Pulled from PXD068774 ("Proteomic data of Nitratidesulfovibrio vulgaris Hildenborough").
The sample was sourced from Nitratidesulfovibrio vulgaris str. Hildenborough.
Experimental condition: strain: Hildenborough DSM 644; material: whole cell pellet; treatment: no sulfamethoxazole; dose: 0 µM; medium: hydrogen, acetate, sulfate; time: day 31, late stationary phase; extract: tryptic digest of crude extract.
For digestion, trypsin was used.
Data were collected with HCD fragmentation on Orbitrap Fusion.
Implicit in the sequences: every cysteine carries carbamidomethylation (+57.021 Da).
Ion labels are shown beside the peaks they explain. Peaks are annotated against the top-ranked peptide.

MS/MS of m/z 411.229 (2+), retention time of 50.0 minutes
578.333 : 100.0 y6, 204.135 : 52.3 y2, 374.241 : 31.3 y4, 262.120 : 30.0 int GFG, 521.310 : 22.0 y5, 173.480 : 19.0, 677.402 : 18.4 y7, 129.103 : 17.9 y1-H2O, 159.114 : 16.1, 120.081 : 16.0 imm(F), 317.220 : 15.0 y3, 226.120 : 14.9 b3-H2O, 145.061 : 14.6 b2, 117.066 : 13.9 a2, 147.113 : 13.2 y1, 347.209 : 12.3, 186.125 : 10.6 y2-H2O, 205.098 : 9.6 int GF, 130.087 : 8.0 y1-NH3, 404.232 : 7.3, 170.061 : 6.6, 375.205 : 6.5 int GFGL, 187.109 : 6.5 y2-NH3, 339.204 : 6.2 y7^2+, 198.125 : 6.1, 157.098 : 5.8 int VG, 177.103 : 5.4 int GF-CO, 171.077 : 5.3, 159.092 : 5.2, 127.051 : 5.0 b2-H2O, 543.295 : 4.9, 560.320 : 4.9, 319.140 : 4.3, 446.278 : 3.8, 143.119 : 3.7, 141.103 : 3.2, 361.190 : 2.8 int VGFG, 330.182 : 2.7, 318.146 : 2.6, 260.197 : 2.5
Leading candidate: GSVGFGLGK (almost certain)
Formula: C37H60N10O11; Calculated monoisotopic mass: 820.4443 Da; Explained intensity: 79%; Bonds covered: 7 of 8; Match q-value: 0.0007; Source protein: Small ribosomal subunit protein uS5 (rpsE, Q72CG3); Residues: 41-49; Protein's organism: Nitratidesulfovibrio vulgaris; Observed mass: 820.443 Da